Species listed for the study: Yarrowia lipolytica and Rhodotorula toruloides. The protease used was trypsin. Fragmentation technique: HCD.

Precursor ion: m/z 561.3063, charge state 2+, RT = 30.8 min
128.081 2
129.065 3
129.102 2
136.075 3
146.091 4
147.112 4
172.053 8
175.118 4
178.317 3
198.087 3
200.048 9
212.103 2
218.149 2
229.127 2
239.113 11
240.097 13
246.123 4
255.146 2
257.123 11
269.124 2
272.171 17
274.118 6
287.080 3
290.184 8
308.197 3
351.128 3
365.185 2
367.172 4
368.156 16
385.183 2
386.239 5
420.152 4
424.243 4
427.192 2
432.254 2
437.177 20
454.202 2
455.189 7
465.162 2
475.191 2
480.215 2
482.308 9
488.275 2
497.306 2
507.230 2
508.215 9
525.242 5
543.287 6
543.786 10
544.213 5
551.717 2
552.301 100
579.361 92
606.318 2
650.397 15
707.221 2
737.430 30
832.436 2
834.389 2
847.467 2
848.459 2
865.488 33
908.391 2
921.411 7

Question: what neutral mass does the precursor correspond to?
1120.598 Da, found by subtracting 1.00728 from the m/z and multiplying the difference by 2.

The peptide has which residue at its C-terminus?
R, arginine.

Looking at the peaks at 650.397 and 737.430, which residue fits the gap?
The gap comes to 87.033. The residue that fits is serine (S), residue mass 87.032.

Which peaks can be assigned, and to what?
175.118 y1 | 272.171 y2 | 482.308 y4 | 579.361 y5 | 290.184 y5++ | 650.397 y6 | 737.430 y7 | 865.488 y8 | 257.123 b2 | 385.183 b3 | 255.146 y2-NH3 | 848.459 y8-NH3 | 424.243 y8-H2O++ | 488.275 y9-H2O++ | 239.113 b2-H2O | 240.097 b2-NH3 | 367.172 b3-H2O | 368.156 b3-NH3 | 454.202 b4-H2O | 455.189 b4-NH3 | 525.242 b5-H2O | 832.436 b8-H2O | 229.127 a2 | 552.301 prec-H2O++ | 308.197 internal PPI

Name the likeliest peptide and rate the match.
QQQSAPPIPR (confidence 0.99)

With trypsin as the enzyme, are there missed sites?
Missed sites: 0.

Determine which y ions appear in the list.
y1, y2, y4, y5, y6, y7 and y8.